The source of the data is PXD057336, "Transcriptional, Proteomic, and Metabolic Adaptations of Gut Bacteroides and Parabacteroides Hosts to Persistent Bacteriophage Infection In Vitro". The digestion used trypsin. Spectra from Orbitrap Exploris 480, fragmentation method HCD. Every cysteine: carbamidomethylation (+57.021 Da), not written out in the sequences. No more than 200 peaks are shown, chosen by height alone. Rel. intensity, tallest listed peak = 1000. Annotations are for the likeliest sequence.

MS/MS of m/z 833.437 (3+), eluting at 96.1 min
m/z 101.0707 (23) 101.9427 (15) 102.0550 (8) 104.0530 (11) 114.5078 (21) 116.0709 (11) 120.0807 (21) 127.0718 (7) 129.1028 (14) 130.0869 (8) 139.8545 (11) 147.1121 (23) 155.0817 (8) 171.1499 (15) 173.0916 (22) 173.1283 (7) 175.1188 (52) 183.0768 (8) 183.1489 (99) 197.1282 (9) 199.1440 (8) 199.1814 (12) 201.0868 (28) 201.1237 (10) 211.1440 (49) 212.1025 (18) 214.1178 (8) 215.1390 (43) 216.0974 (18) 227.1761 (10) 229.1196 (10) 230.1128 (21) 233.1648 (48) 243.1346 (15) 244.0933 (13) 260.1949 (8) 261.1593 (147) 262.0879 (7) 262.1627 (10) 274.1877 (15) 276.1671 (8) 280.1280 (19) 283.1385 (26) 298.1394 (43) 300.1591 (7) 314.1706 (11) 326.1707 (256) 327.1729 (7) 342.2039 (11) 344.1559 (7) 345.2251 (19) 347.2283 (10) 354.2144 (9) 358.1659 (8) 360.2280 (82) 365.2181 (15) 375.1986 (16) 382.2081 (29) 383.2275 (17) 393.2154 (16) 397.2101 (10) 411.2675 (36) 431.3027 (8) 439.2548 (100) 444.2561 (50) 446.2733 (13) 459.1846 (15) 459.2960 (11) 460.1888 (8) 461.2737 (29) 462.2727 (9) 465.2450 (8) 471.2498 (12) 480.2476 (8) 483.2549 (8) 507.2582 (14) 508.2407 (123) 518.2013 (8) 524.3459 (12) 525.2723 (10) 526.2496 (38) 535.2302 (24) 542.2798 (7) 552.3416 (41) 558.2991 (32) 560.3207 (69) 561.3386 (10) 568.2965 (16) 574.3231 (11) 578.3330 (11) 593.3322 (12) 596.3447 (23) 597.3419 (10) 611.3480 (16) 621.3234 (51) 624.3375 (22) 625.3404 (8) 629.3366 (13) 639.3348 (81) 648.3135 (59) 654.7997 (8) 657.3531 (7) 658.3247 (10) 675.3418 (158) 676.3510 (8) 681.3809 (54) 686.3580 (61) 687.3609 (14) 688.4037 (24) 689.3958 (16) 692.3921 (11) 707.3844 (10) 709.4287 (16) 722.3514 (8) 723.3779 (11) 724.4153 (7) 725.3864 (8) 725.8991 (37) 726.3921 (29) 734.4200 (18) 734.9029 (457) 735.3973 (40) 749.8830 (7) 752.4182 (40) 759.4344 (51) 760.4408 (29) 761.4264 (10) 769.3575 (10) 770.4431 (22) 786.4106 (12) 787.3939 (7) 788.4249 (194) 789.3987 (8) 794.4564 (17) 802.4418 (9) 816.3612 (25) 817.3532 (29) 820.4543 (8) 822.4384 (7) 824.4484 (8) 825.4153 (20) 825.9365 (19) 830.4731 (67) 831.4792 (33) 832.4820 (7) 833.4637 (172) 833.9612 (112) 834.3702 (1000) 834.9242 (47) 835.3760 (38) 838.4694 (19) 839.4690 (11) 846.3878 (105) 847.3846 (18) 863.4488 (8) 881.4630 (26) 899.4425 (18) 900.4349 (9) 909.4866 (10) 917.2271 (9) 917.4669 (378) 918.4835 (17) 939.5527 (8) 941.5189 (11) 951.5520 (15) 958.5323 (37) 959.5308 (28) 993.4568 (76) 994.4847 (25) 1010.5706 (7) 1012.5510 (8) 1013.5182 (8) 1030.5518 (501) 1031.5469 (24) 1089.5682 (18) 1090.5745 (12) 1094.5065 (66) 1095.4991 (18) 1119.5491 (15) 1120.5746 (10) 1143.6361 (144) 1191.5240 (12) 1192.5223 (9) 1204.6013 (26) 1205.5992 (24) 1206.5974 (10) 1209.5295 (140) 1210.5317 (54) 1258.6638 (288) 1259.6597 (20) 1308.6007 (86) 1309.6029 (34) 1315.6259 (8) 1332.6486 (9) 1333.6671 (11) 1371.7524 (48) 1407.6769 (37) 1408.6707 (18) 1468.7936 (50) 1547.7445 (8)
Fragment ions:
- y1, 147.1121
- y2, 260.1949
- y3, 347.2283
- y4, 461.2737
- y6, 688.4037
- y7, 759.4344
- y8, 830.4731
- y9, 958.5323
- y10, 1089.5682
- y11, 1204.6013
- y12, 1332.6486
- y14, 1547.7445
- b2, 243.1346
- b5, 525.2723
- b6, 624.3375
- b7, 725.3864
- b8, 838.4694
- b9, 951.5520
- y1-H2O, 129.1028
- y1-NH3, 130.0869
- y12-NH3, 1315.6259
- y12-NH3^2, 658.3247
- y13-NH3^2, 722.3514
- b5-H2O, 507.2582
- b5-NH3, 508.2407
- b8-H2O, 820.4543
- a1, 102.0550
- a2, 215.1390
- a6, 596.3447
- Q immonium, 101.0707
- M immonium, 104.0530
- y4 13C, 462.2727
- b6 13C, 625.3404
- y7 13C, 760.4408
- y8 13C, 831.4792
- y8 13C2, 832.4820
- b8 13C, 839.4690
- y9 13C, 959.5308
- y10 13C, 1090.5745
- y11 13C, 1205.5992
- y11 13C2, 1206.5974
Plausible peptides: {"ELPNAVTLLSQQDMQAAQVNSIK": "very likely"}
Formula: C106H180N30O37S | Backbone bonds with an ion: 17 of 22 | Precursor neutral mass: 2497.289 Da | Order not shown by the fragments: E1-L2, P3-A5, S10-Q11, Q18-V19